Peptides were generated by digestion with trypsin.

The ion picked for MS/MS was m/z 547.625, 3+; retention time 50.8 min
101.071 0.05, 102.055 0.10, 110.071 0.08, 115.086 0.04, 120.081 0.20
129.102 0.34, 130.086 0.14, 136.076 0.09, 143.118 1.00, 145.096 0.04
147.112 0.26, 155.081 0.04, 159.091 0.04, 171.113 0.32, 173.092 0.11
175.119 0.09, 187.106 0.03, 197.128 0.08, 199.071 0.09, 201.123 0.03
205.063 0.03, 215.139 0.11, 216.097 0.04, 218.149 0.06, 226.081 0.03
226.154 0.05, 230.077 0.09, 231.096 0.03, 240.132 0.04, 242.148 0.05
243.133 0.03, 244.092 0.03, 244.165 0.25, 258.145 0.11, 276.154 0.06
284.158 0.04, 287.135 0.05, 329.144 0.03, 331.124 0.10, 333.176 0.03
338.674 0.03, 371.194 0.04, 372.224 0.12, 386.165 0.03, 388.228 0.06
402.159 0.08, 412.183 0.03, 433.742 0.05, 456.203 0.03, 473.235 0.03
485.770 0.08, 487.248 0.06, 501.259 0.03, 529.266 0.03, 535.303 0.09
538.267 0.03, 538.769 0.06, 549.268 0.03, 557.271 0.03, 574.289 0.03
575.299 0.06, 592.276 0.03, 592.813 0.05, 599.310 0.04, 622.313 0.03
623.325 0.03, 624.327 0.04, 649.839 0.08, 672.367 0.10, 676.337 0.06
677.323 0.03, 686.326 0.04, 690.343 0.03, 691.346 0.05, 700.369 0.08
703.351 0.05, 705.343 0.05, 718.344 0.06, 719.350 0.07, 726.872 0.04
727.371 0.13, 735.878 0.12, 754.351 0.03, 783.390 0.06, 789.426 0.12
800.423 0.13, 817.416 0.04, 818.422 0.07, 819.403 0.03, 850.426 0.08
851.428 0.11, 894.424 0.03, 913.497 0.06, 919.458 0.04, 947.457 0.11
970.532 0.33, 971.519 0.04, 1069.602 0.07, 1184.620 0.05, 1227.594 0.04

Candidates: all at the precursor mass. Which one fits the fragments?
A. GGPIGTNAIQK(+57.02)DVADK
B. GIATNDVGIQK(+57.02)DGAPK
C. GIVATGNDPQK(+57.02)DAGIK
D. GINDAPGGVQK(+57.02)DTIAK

Candidate B, GIATNDVGIQK(+57.02)DGAPK. Matching the b and y ions to the spectrum gives 2 for A, 18 for B, 5 for C and 4 for D.

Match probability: 90%
Peak labels: imm(Q) 101.071 | y1-18 129.102 | y1-17 130.086 | a2 143.118 | AT-28 internal 145.096 | y1 147.112 | AT-18 internal 155.081 | b2 171.113 | AT internal 173.092 | TN internal 216.097 | y2-18 226.154 | ND internal 230.077 | b3 242.148 | DGA internal 244.092 | y2 244.165 | ATN internal 287.135 | NDV internal 329.144 | TND internal 331.124 | y4 372.224 | NDVG internal 386.165 | ATND internal 402.159 | y9^2 485.770 | y5 487.248 | y10^2 535.303 | y11^2 592.813 | y12^2 649.839 | y6 672.367 | b14-18^2 690.343 | y13-18^2 691.346 | y13^2 700.369 | y14-18^2 726.872 | y14-17^2 727.371 | y14^2 735.878 | y7-17 783.390 | y7 800.423 | y8 913.497 | y9 970.532 | y10 1069.602 | y11 1184.620